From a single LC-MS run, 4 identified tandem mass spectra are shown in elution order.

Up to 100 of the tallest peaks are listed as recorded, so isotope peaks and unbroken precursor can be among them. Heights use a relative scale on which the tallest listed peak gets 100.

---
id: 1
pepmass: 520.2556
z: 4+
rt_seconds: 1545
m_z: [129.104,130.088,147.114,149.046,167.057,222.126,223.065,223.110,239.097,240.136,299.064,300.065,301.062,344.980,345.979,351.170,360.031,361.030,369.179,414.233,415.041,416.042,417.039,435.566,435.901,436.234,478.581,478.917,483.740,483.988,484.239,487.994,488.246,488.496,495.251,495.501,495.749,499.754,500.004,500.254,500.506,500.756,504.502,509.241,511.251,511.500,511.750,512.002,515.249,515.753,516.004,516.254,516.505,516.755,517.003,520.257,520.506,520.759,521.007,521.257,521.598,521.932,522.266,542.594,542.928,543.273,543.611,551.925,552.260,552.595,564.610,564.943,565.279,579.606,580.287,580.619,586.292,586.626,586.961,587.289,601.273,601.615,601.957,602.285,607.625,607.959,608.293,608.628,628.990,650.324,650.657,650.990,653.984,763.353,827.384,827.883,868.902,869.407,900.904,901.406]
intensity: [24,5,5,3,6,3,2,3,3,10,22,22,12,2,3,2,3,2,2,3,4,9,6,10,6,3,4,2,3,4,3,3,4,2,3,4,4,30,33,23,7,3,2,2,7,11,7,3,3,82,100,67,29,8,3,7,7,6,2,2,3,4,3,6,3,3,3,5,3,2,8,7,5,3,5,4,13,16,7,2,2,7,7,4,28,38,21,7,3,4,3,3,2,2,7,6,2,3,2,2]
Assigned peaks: 147.114 (y(1) +K), 435.566 (y(10)^3), 478.581 (y(11)^3 +E), 564.610 (y(13)^3 +EE), 607.625 (y(14)^3 +E), 650.324 (y(15)^3 +K), 487.994 (y(15)^4), 129.104 (y(1)-18), 130.088 (y(1)-17), 240.136 (b(2)-18), 369.179 (b(3)-18), 763.353 (b(12)-18^2), 827.384 (b(13)-18^2), 900.904 (b(14)-18^2), 515.753 (precursor-18^4), 516.004 (precursor-17^4), 520.257 (precursor^4), 435.901 (y(10)^3 isotope), 436.234 (y(10)^3 2nd isotope), 478.917 (y(11)^3 isotope), 488.246 (y(15)^4 isotope), 488.496 (y(15)^4 2nd isotope), 516.254 (precursor-17^4 isotope), 516.505 (precursor-17^4 2nd isotope), 516.755 (precursor-17^4 3rd isotope), 520.506 (precursor^4 isotope), 520.759 (precursor^4 2nd isotope), 521.007 (precursor^4 3rd isotope), 564.943 (y(13)^3 isotope), 565.279 (y(13)^3 2nd isotope), 607.959 (y(14)^3 isotope), 608.293 (y(14)^3 2nd isotope), 608.628 (y(14)^3 3rd isotope), 650.657 (y(15)^3 isotope), 650.990 (y(15)^3 2nd isotope), 827.883 (b(13)-18^2 isotope), 901.406 (b(14)-18^2 isotope)
Call: EKEEEEQRRAEEQM(ox)LK (90%)
Mods: oxidation on M14; Error: +9.0 ppm; Share of listed intensity explained: 58%; Protein match: Eukaryotic translation initiation factor 3 subunit A (EIF3A, Q14152); Residues: 809-824; Residues the ladder does not order: Q7-L15

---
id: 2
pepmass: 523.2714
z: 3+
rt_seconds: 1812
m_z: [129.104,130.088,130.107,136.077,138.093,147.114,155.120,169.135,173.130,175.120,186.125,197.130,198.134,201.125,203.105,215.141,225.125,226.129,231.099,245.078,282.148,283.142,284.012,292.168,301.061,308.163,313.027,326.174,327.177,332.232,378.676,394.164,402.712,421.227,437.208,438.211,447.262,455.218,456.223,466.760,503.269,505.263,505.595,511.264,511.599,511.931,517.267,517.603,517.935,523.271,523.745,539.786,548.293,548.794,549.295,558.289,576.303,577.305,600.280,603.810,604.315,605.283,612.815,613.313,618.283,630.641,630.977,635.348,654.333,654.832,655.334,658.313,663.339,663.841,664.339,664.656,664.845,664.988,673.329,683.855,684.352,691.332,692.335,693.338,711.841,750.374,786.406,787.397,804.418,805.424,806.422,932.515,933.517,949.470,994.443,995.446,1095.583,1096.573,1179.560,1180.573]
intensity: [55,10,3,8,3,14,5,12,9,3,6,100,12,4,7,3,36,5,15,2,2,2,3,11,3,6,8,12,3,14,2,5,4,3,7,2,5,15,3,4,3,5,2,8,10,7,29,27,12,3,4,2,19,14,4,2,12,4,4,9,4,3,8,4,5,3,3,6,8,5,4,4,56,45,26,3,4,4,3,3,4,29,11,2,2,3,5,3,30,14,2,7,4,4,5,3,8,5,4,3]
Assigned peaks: 147.114 (y(1) +K), 332.232 (y(3) +GK), 447.262 (y(4) +D), 576.303 (y(5) +E), 691.332 (y(6) +D), 804.418 (y(7) +I), 402.712 (y(7)^2), 932.515 (y(8) +K), 466.760 (y(8)^2), 1095.583 (y(9) +Y), 548.293 (y(9)^2), 612.815 (y(10)^2 +E), 663.339 (y(11)^2 +T), 129.104 (y(1)-18), 130.088 (y(1)-17), 558.289 (y(5)-18), 786.406 (y(7)-18), 787.397 (y(7)-17), 603.810 (y(10)-18^2), 654.333 (y(11)-18^2), 225.125 (b(2)-18), 326.174 (b(3)-18), 455.218 (b(4)-18), 618.283 (b(5)-18), 215.141 (a(2)), 517.267 (precursor-18^3), 523.271 (precursor^3), 173.130 (internal-VT-28), 186.125 (internal-GK), 201.125 (internal-VT), 203.105 (internal-TE-28), 231.099 (internal-TE), 245.078 (internal-DE), 292.168 (internal-YK), 394.164 (internal-TEY), 136.077 (imm. Y), 130.107 (y(1)-18 isotope), 226.129 (b(2)-18 isotope), 327.177 (b(3)-18 isotope), 456.223 (b(4)-18 isotope), 517.603 (precursor-18^3 isotope), 517.935 (precursor-18^3 2nd isotope), 548.794 (y(9)^2 isotope), 549.295 (y(9)^2 2nd isotope), 577.305 (y(5) isotope), 604.315 (y(10)-18^2 isotope), 613.313 (y(10)^2 isotope), 654.832 (y(11)-18^2 isotope), 655.334 (y(11)-18^2 2nd isotope), 663.841 (y(11)^2 isotope), 664.339 (y(11)^2 2nd isotope), 664.845 (y(11)^2 3rd isotope), 692.335 (y(6) isotope), 693.338 (y(6) 2nd isotope), 805.424 (y(7) isotope), 806.422 (y(7) 2nd isotope), 933.517 (y(8) isotope)
Call: (ac)-TVTEYKIDEDGKK (98%)
Mods: acetylation on the N-terminus; Error: +9.3 ppm; Share of listed intensity explained: 71%; Protein match: Eukaryotic translation initiation factor 3 subunit G (EIF3G, O75821); Residues: 66-78; Residues the ladder does not order: T1-V2, G11-K12

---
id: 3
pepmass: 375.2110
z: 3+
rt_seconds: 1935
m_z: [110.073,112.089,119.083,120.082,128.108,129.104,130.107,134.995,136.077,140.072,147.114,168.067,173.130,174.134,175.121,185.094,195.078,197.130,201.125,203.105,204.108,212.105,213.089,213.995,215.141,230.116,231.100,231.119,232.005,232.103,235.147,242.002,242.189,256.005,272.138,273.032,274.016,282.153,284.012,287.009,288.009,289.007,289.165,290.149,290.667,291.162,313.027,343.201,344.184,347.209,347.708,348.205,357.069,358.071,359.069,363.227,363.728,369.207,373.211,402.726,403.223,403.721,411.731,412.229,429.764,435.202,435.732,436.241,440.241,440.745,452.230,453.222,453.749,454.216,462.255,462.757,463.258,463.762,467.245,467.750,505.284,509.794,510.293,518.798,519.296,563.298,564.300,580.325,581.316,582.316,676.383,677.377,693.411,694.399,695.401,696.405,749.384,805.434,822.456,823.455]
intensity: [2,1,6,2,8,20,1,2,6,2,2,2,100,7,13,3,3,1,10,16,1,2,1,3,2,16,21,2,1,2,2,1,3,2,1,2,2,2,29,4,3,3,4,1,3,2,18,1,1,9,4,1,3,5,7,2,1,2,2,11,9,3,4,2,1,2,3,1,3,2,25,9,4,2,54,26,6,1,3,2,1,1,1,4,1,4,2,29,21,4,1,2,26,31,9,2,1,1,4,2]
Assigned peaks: 175.121 (y(1) +R), 289.165 (y(2) +N), 452.230 (y(3) +Y), 580.325 (y(4) +K), 290.667 (y(4)^2), 693.411 (y(5) +I), 347.209 (y(5)^2), 822.456 (y(6) +Q(deam)), 411.731 (y(6)^2), 462.255 (y(7)^2 +T), 518.798 (y(8)^2 +I), 201.125 (b(2) +SI), 272.138 (y(2)-17), 435.202 (y(3)-17), 563.298 (y(4)-17), 282.153 (y(4)-17^2), 676.383 (y(5)-17), 805.434 (y(6)-17), 509.794 (y(8)-18^2), 173.130 (a(2)), 369.207 (precursor-18^3), 197.130 (internal-IT-18), 203.105 (internal-TQ(deam)-28), 213.089 (internal-TQ(deam)-18), 215.141 (internal-IT), 231.100 (internal-TQ(deam)), 242.189 (internal-IK), 344.184 (internal-ITQ(deam)), 519.296 (internal-IKYN), 112.089 (imm. R-17), 136.077 (imm. Y), 174.134 (a(2) isotope), 204.108 (internal-TQ(deam)-28 isotope), 232.103 (internal-TQ(deam) isotope), 347.708 (y(5)^2 isotope), 412.229 (y(6)^2 isotope), 462.757 (y(7)^2 isotope), 463.258 (y(7)^2 2nd isotope), 463.762 (y(7)^2 3rd isotope), 510.293 (y(8)-18^2 isotope), 564.300 (y(4)-17 isotope), 823.455 (y(6) isotope)
Call: SITQ(deam)IKYNR (99%)
Mods: deamidation on Q4; Error: +7.0 ppm; Share of listed intensity explained: 58%; Protein match: Eukaryotic translation initiation factor 3 subunit I (EIF3I, Q13347); Residues: 12-20; Residues the ladder does not order: none

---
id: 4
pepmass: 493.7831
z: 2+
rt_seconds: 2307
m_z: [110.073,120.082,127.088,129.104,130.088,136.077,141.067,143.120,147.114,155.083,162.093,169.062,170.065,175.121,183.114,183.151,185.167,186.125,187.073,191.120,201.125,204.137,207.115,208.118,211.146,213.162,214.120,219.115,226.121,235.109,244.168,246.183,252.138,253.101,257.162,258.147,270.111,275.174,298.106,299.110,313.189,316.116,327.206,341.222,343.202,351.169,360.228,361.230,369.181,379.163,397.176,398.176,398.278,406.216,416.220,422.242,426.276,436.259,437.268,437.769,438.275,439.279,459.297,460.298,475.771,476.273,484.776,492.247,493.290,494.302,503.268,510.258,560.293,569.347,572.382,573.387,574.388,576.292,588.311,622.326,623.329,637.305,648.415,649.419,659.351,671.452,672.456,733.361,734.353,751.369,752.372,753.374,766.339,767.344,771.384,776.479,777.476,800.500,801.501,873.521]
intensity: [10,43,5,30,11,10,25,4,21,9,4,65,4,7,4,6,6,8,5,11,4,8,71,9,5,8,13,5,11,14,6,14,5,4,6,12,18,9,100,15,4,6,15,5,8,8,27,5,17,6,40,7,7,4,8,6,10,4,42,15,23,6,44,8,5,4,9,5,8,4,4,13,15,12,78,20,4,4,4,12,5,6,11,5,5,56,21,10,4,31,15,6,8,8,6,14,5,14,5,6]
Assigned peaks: 147.114 (y(1) +K), 246.183 (y(2) +V), 360.228 (y(3) +N), 459.297 (y(4) +V), 572.382 (y(5) +L), 671.452 (y(6) +V), 800.500 (y(7) +E), 187.073 (b(2) +(ac)-SG), 316.116 (b(3) +E), 129.104 (y(1)-18), 130.088 (y(1)-17), 343.202 (y(3)-17), 169.062 (b(2)-18), 298.106 (b(3)-18), 397.176 (b(4)-18), 510.258 (b(5)-18), 484.776 (precursor-18^2), 185.167 (internal-VL-28), 186.125 (internal-VN-28), 213.162 (internal-VL), 214.120 (internal-VN), 313.189 (internal-VNV), 327.206 (internal-LVN), 426.276 (internal-VLVN), 170.065 (b(2)-18 isotope), 299.110 (b(3)-18 isotope), 361.230 (y(3) isotope), 398.176 (b(4)-18 isotope), 460.298 (y(4) isotope), 573.387 (y(5) isotope), 574.388 (y(5) 2nd isotope), 672.456 (y(6) isotope), 801.501 (y(7) isotope)
Call: (ac)-SGEVLVNVK (99%)
Mods: acetylation on the N-terminus; Error: +7.3 ppm; Share of listed intensity explained: 50%; Protein match: Eukaryotic translation initiation factor 3 subunit I (EIF3I, Q13347); Residues: 177-185; Residues the ladder does not order: S1-G2

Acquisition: Organism: Homo sapiens. Protein cleavage by trypsin. Fragmentation used: HCD.